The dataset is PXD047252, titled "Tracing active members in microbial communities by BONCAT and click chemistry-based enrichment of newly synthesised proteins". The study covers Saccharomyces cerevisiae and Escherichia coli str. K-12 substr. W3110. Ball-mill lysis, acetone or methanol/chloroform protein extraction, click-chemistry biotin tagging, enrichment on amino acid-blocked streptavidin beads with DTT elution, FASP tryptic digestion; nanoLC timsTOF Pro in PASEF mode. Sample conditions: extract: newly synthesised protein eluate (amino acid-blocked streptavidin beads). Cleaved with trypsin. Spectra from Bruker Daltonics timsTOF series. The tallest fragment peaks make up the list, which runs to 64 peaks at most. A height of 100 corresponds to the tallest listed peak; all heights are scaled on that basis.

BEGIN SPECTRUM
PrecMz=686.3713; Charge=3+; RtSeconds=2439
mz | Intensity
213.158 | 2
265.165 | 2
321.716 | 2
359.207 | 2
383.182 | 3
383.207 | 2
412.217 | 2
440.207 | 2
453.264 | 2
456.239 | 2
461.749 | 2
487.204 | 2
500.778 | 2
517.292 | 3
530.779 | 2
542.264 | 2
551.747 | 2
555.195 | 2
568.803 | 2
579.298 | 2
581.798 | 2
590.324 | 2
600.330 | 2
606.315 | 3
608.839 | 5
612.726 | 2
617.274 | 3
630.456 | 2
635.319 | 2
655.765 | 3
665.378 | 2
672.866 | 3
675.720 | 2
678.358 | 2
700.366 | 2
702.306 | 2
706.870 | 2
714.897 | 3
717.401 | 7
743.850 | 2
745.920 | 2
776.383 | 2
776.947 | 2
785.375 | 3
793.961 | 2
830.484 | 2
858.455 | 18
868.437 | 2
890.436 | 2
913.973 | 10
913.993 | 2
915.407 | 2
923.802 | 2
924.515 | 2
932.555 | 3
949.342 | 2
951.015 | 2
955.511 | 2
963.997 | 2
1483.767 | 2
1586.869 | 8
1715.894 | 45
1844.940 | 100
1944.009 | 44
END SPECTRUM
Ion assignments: [(517.29, "y4+"), (717.40, "y6+ +SI"), (359.21, "y6++"), (830.48, "y7+ +L"), (608.84, "y10++ +RET"), (672.87, "y11++ +Q"), (1586.87, "y13+ +EL"), (1715.89, "y14+ +E"), (858.46, "y14++"), (1844.94, "y15+ +E"), (1944.01, "y16+ +V"), (213.16, "b2+ +IV"), (700.37, "y6-NH3+"), (600.33, "y10-NH3++"), (913.97, "y15-H2O++"), (964.00, "y16-NH3++"), (487.20, "int. VEEE")]
Proposed sequence: IVEEELQRETLSIVGWR
Confidence in the match: 0.99
PTMs: none
Precursor error: -1.6 ppm
Explained intensity: 73%
Bonds covered: 9 of 16
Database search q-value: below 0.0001
Organism: Escherichia coli
Precursor neutral mass: 2056.092 Da